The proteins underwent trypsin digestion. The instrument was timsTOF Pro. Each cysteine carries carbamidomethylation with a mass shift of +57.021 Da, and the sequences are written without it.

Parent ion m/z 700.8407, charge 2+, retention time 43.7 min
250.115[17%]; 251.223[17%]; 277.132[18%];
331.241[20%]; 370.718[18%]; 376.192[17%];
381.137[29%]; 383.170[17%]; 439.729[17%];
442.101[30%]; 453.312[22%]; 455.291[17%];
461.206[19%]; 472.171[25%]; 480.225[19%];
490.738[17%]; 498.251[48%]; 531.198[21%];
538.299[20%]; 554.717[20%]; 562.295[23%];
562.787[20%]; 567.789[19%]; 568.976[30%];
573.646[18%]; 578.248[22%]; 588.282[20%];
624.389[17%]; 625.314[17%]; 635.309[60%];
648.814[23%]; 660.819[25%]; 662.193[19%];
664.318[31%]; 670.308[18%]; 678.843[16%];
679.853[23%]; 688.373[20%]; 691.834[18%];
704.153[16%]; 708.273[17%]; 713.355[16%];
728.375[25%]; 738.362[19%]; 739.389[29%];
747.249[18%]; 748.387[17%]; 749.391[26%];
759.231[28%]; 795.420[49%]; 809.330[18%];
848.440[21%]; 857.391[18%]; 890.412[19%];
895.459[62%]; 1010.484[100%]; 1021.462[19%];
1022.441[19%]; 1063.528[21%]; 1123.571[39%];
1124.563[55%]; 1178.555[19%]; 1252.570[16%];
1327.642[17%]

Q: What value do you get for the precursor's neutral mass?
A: (m/z − 1.00728) × 2 = 1399.667 Da.

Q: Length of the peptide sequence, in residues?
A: Residue count: 11.

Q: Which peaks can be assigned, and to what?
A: 498.251: y4, 635.309: y5 +H, 748.387: y6 +I, 895.459: y7 +F, 1010.484: y8 +D, 1123.571: y9 +L, 250.115: a2, 691.834: precursor-H2O²⁺

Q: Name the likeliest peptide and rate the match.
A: NYLDFIHTYSK (0.99)

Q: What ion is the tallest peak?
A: m/z 1010.484 corresponds to y8, i.e. the last 8 residues (DFIHTYSK), charge 1+.

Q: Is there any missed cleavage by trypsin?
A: It has none.